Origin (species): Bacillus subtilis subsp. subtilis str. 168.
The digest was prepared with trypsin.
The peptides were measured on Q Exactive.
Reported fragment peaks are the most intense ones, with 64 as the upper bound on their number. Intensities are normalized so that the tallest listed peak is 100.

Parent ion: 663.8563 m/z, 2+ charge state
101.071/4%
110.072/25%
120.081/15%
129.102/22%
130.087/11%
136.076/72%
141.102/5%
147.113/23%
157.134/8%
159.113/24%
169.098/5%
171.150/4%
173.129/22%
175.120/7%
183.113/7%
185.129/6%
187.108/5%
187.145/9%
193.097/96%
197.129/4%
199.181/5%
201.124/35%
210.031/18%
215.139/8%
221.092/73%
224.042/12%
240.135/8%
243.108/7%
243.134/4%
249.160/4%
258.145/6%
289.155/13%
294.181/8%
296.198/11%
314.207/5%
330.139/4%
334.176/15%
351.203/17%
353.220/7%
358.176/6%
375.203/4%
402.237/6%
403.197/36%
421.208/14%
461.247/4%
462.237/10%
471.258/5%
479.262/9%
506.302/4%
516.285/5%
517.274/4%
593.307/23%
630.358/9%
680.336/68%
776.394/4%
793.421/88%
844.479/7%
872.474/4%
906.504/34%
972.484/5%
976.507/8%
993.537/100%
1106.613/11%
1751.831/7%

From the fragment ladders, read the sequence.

The precursor m/z of 663.8563 at charge 2+ translates to a neutral mass of 1325.698 Da.

y ions in order from the C-terminus, measured from water plus a proton (19.018):
y1 147.113: +128.095 = K
y2 294.181: +147.068 = F
y3 351.203: +57.022 = G
y4 479.262: +128.059 = Q
y5 593.307: +114.045 = N
y6 680.336: +87.029 = S
y7 793.421: +113.085 = L/I
y8 906.504: +113.083 = L/I
y9 993.537: +87.033 = S
y10 1106.613: +113.076 = L/I
MH+ - last y ion: 220.09 = tentatively G + Y, order unknown

For the b series, read from the N-terminus and start from a proton (1.007):
b2 221.092: +220.085 = tentatively G + Y, order unknown
b3 334.176: +113.084 = L/I
b4 421.208: +87.032 = S
b ion 976.507: +555.299 = a gap, not read here
Gap from the last b ion to MH+ - H2O: 332.19 = a gap, not read here

That gives [220.085 Da]LSLLSNQGFK; these steps do not settle the rest. Leu and Ile weigh the same, so both are written L.

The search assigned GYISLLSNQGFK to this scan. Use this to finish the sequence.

GY weighs 220.085, for the gap of 220.085.
The peptide's calculated mass is 1325.698 Da.

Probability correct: 0.99
Ion assignments: 993.537 = y9; 193.097 = a2; 793.421 = y7; 221.092 = b2; 136.076 = imm. Y; 680.336 = y6; 403.197 = b4-H2O; 201.124 = IS internal; 906.504 = y8; 147.113 = y1; 593.307 = y5; 173.129 = IS-CO internal; 129.102 = y1-H2O; 351.203 = y3; 334.176 = b3; 120.081 = imm. F; 421.208 = b4; 130.087 = y1-NH3; 1106.613 = y10; 296.198 = ISL-H2O internal; 462.237 = y4-NH3; 479.262 = y4; 294.181 = y2; 976.507 = b9; 183.113 = IS-H2O internal; 243.108 = NQ internal; 516.285 = b5-H2O; 314.207 = ISL internal; 330.139 = SNQ internal; 461.247 = y4-H2O; 776.394 = y7-NH3; 101.071 = imm. Q